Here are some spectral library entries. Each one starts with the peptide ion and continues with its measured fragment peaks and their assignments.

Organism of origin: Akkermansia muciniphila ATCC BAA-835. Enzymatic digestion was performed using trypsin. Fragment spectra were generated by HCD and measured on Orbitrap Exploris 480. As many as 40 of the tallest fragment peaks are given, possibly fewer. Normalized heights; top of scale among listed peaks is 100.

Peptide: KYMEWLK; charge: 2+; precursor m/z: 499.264
129.102 : 100 = y1-H2O+
869.423 : 95 = y6+
706.360 : 55 = y5+
147.113 : 39 = y1+
490.739 : 27
130.086 : 26 = y1-NH3+
424.153 : 22 = internal-YME
447.169 : 21 = internal-MEW
691.338 : 21
446.277 : 20 = y3+
260.197 : 15 = y2+
575.319 : 14 = y4+
247.144 : 14
159.092 : 13 = W immonium
738.327 : 12 = b5+
175.119 : 12
610.234 : 10 = internal-YMEW
136.076 : 9 = Y immonium
851.410 : 9 = b6+
120.081 : 8
535.222 : 8 = b4-NH3+
272.174 : 7
101.107 : 6 = a1+
261.091 : 6 = internal-ME
721.301 : 6 = b5-NH3+
295.110 : 6 = internal-YM
130.066 : 6
552.250 : 6 = b4+
662.828 : 6
582.230 : 6
723.321 : 6
255.145 : 6
490.311 : 6
275.137 : 5 = b2-NH3+
690.835 : 5
710.330 : 5 = a5+
823.413 : 5 = a6+
560.250 : 5 = internal-MEWL
267.116 : 5 = internal-YM-CO
316.128 : 5 = internal-EW
Confidence: 0.99

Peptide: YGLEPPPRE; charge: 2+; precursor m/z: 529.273
595.320 : 100 = y5+
129.102 : 55
221.129 : 21
136.076 : 20 = Y immonium
605.303 : 20
221.092 : 18 = b2+
854.407 : 14
298.164 : 14 = y5++
604.803 : 13
498.268 : 13 = y4+
669.351 : 12
334.176 : 11 = b3+
173.128 : 9
110.071 : 9
724.363 : 9 = y6+
853.404 : 9
175.119 : 9
894.469 : 8 = y8+
120.081 : 8
157.134 : 7
143.118 : 7 = internal-GL-CO
630.336 : 7
858.468 : 7
627.279 : 6
492.255 : 6
171.113 : 6 = internal-GL
246.155 : 6
745.384 : 6
983.505 : 6
243.134 : 6 = internal-LE
199.108 : 6
604.300 : 6
706.353 : 5 = y6-H2O+
668.850 : 5
296.136 : 5
629.834 : 5
491.755 : 5
201.124 : 5
626.278 : 5
401.217 : 5 = y3+
Confidence: 0.99

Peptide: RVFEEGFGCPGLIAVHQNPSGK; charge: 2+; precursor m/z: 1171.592
1163.082 : 100 = precursor-NH3++
978.485 : 71 = b18++ isotope
977.983 : 51 = b18++
767.380 : 48 = y7+
388.219 : 41 = y4+
502.262 : 40 = y5+
1162.583 : 33 = precursor-H2O++
1108.041 : 30
130.237 : 30
1575.802 : 26 = b15+
630.321 : 25 = y6+
921.464 : 21 = b17++ isotope
1025.451 : 21 = b9+
1107.552 : 20
937.486 : 19 = y9+
866.445 : 18 = y8+
920.965 : 17 = b17++
130.182 : 17
661.331 : 16 = b5+
1405.696 : 15 = b13+
130.293 : 15
1026.468 : 13
1099.037 : 13
130.223 : 12
1477.739 : 12 = b14+ isotope
1317.726 : 12 = y13+
613.295 : 11 = y6-NH3+
1070.528 : 11
1154.574 : 11
1712.871 : 11 = b16+
1476.735 : 10 = b14+
532.287 : 10 = b4+
865.434 : 10
1547.804 : 10 = a15+
380.169 : 9 = internal-HQN
110.071 : 8 = H immonium
963.985 : 8
857.434 : 8
1098.549 : 8
1027.012 : 8
Confidence: 0.99

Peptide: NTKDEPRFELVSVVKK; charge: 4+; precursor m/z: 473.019
559.267 : 100 = b9++
560.375 : 92 = y5+
615.810 : 89 = b10++
129.102 : 66 = y1-H2O+
374.276 : 39 = y3+
601.811 : 27
275.208 : 25 = y2+
607.300 : 19 = b10-NH3++
550.756 : 18 = b9-NH3++
228.171 : 16 = internal-VK
280.692 : 16 = y5++
643.358 : 15 = internal-PRFEL
147.113 : 14 = y1+
159.113 : 14 = internal-VS-CO
588.255 : 14
606.803 : 12 = b10-H2O++
665.844 : 11 = b11++ isotope
187.108 : 11 = internal-VS
659.444 : 10 = y6+
887.425 : 10
665.346 : 9 = b11++
700.352 : 9 = b12-NH3++
188.103 : 9 = a2+
558.787 : 8
530.271 : 8 = internal-EPRF
699.854 : 8 = b12-H2O++
558.992 : 8
216.098 : 8 = b2+
1117.528 : 8 = b9+
508.265 : 7
237.176 : 7 = y4++
1015.532 : 7
592.337 : 7 = y15+++
466.938 : 7
550.264 : 7 = b9-H2O++
642.385 : 6
708.858 : 6 = b12++
651.391 : 6
774.342 : 5
773.932 : 5
Confidence: 0.99

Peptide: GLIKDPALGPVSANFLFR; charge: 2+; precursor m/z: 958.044
1388.771 : 100 = y13+
1107.595 : 55 = y10+
527.319 : 54 = b5+
129.102 : 52
1503.797 : 27 = y14+
1050.573 : 26 = y9+
816.449 : 20 = y15++
1220.670 : 14 = y11+
808.493 : 14 = b8+
242.186 : 11 = internal-IK
136.076 : 11
120.081 : 10 = F immonium
207.112 : 9
695.400 : 9
525.303 : 8
357.213 : 8 = internal-IKD
284.197 : 8 = b3+
1291.719 : 8 = y12+
509.311 : 7 = b5-H2O+
694.888 : 7 = y13++
872.989 : 7 = y16++
854.453 : 7 = y7+
175.119 : 7 = y1+
235.108 : 7
865.515 : 6 = b9+
244.130 : 6 = internal-KD
110.071 : 6
949.026 : 5
171.113 : 5 = b2+
244.166 : 5
412.293 : 4 = b4+
1631.898 : 4 = y15+
397.209 : 4 = internal-DPAL
226.119 : 4
143.118 : 4 = a2+
169.097 : 4 = internal-PA
1170.630 : 4
199.108 : 4
173.129 : 3
106.453 : 3
Confidence: 0.99